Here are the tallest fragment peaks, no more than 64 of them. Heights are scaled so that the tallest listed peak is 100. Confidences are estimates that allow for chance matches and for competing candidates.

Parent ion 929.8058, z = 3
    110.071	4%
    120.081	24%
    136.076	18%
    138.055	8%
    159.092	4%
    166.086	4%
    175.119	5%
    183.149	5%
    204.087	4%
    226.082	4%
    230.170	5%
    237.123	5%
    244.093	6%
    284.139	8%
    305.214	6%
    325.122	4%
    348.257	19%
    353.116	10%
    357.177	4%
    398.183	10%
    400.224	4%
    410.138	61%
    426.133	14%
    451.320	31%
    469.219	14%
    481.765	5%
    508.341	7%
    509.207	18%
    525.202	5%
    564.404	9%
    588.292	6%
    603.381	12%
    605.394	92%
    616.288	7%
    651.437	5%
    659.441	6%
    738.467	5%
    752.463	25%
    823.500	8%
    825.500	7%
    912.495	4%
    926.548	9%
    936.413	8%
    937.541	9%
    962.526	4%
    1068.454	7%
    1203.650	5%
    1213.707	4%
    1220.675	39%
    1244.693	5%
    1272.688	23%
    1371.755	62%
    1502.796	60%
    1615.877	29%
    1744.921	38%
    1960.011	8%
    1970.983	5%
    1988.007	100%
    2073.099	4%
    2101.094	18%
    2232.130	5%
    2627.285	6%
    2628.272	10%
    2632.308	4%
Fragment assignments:
166.086	y1+
237.123	y2+
962.526	b6+
481.765	b6++
1272.688	b9+
1371.755	b10+
1502.796	b11+
1615.877	b12+
1744.921	b13+
1988.007	b15+
2101.094	b16+
2232.130	b17+
1970.983	b15-NH3+
1244.693	a9+
1960.011	a15+
2073.099	a16+
226.082	int. EN-H2O
244.093	int. EN
357.177	int. LEN
120.081	Imm-F
136.076	Imm-Y
305.214	cleaved tag
Top candidate: [TMTpro]-SAIRDDNPVVMLENELMYGVAF [0.99]
Calculated mass: 2786.3944 Da
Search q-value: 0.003
Source protein: Pyruvate dehydrogenase E1 component subunit beta, mitochondrial (Pdhb, P49432)
Species: Rattus norvegicus
Measured neutral mass: 2786.396 Da
Residues whose order the peaks leave open: S1-D6, N7-V9, N14-E15, Y18-V20

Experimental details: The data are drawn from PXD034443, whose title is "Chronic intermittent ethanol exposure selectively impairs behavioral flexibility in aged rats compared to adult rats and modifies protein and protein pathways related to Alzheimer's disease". The biological source of the sample is Rattus norvegicus. Experimental condition: material: hippocampus; time: young adult (8 weeks old at start); tmt mix: ethanol gavage and water gavage rats; fraction: 21. Protease: trypsin. Instrument = Q Exactive HF.